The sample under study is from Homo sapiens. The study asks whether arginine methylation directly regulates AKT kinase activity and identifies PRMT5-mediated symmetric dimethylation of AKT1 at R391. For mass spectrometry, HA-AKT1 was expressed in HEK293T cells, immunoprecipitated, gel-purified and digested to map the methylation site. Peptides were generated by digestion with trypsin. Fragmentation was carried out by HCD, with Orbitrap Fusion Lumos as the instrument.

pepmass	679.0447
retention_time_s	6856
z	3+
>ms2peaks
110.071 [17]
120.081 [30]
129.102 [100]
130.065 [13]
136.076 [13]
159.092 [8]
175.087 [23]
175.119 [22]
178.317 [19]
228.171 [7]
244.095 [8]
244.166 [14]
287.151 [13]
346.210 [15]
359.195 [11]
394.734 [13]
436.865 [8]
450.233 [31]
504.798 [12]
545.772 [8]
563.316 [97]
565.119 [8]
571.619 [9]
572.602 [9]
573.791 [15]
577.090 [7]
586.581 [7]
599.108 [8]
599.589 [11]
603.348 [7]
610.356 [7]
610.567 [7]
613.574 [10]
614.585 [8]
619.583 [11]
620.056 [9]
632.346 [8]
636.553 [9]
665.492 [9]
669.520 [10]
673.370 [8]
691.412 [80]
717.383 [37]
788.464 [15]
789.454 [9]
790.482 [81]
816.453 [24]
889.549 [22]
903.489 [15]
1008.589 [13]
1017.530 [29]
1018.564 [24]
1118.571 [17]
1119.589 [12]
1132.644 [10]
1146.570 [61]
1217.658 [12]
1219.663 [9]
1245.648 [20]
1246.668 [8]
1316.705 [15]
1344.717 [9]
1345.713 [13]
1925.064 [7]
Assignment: FRLWNVSNEVVKLSTSR - 0.99
Modified residues: none
Calculated monoisotopic mass: 2034.1011 Da
Matched intensity: 60%
Cleavages seen: 11 of 16
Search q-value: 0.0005
Order not fixed by the main ion series: F1-W4, S14-S16
Explained peaks:
120.081	imm. F
159.092	imm. W
175.119	y1
228.171	internal VK
244.095	internal NE
287.151	b2-NH3
346.210	y6 2+
359.195	b5 2+
450.233	y4
563.316	y5
573.791	b9 2+
603.348	b4
673.370	precursor-NH3 3+
691.412	y6
717.383	b5
788.464	a6
790.482	y7
816.453	b6
889.549	y8
903.489	b7
1017.530	b8
1118.571	a9
1132.644	y10
1146.570	b9
1219.663	y11
1245.648	b10
1344.717	b11
1345.713	b11 13C